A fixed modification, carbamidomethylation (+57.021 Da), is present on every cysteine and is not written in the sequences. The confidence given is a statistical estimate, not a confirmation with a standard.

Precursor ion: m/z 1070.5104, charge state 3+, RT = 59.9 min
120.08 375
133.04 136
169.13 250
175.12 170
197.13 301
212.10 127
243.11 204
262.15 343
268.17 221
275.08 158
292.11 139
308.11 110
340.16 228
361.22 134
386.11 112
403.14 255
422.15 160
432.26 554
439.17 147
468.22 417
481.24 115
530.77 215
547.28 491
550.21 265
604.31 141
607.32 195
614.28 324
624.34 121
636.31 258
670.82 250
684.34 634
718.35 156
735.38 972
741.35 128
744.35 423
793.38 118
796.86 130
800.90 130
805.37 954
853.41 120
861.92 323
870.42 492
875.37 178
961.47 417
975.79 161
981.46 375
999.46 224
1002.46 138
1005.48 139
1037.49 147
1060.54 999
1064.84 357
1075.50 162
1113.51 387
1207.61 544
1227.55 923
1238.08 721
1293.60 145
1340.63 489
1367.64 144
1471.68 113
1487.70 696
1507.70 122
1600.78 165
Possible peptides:
1. PVAPNQQPEVFCNQIFINNEWHDAVSR [favoured, 65%]
2. VPAPNQQPEVFCNQIFINNEWHDAVSR [outside chance, 10%]
3. something else [outside chance, 25%]
Fragment matches under the best match: b10 (1060.54) | b7 (735.38) | y10 (1227.55) | y20++ (1238.08) | y12 (1487.70) | y6 (684.34) | y4 (432.26) | b11 (1207.61) | y7 (870.42) | y5 (547.28) | y11 (1340.63) | y12++ (744.35) | int(PNQQ) (468.22) | b9 (961.47) | y9 (1113.51) | Imm-F (120.08) | y8-H2O (981.46) | prec-NH3+++ (1064.84) | y2 (262.15) | y10++ (614.28) | b2 (197.13) | int(FCNQ) (550.21) | int(CNQ) (403.14) | a2 (169.13) | y11++ (670.82) | int(PNQ) (340.16) | y8 (999.46) | b3 (268.17) | int(NQ) (243.11) | b6 (607.32) | y1 (175.12) | y13 (1600.78) | y17++ (1075.50) | int(FCN) (422.15) | int(CN) (275.08) | b7-NH3 (718.35) | int(WHD) (439.17) | y21-NH3++ (1293.60) | b12 (1367.64) | Imm-C(cam) (133.04) | y3 (361.22) | y13++ (800.90) | int(PN) (212.10) | y24++ (1471.68) | int(FC) (308.11)

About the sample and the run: Taxon: Homo sapiens. Sample conditions: clinical group: histologically normal; time: adult; material: kidney; extract: SDS-PAGE gel protein fractionation; method: gel fractionation, LTQ Orbitrap Velos; fraction: 23. Note that fragmentation was by HCD.